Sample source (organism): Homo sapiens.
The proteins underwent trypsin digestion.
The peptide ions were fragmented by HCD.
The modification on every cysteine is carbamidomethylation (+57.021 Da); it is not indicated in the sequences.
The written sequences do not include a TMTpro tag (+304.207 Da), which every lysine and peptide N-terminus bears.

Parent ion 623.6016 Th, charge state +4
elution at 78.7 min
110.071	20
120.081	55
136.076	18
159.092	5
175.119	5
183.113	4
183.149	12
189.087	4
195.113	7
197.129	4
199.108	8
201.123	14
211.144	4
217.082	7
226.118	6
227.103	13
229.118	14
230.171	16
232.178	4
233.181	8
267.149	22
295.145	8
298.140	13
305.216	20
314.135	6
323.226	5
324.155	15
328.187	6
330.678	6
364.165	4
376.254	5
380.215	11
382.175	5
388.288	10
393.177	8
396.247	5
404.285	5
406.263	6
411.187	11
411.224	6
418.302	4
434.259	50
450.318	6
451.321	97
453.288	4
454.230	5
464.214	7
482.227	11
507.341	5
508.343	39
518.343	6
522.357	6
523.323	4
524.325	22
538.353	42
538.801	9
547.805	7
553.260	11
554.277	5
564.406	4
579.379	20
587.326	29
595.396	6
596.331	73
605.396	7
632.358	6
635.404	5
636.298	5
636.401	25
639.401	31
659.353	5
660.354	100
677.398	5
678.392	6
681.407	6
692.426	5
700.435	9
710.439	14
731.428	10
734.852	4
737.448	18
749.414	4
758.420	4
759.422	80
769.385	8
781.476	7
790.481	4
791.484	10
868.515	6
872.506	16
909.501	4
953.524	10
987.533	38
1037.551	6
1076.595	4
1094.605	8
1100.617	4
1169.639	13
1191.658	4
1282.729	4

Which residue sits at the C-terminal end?
The residue is lysine (K).

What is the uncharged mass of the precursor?
2490.377 Da, where the mass equals 4 times (m/z − 1.00728).

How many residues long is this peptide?
The peptide is 18 residues long.

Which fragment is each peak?
183.113 (internal LS-H2O); 183.149 (internal LP-CO); 189.087 (internal TS); 195.113 (internal PP); 199.108 (internal PE-CO); 201.123 (internal LS); 211.144 (internal LP); 217.082 (internal ES); 227.103 (internal PE); 229.118 (internal EV); 305.216 (tag ion); 314.135 (internal PES); 324.155 (internal PPE); 328.187 (internal VLD); 406.263 (a1); 411.187 (internal PPES); 434.259 (b1); 451.321 (y1); 482.227 (internal PPESA); 538.353 (y2); 538.801 (y8-H2O^2); 547.805 (y8^2); 553.260 (internal PPESAA); 587.326 (y9-H2O^2); 596.331 (y9^2); 632.358 (a3); 639.401 (y3); 660.354 (b3); 692.426 (y4-H2O); 710.439 (y4); 731.428 (a4); 759.422 (b4); 781.476 (y5); 868.515 (y6); 872.506 (b5); 987.533 (b6); 1076.595 (y8-H2O); 1094.605 (y8); 1100.617 (b7); 1169.639 (b8-H2O); 1191.658 (y9); 1282.729 (b9-H2O)

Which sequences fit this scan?
EPEVLDLSLPPESAATSK, 99%

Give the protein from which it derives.
Chromobox protein homolog 6 (CBX6, O95503), residues 309 to 326.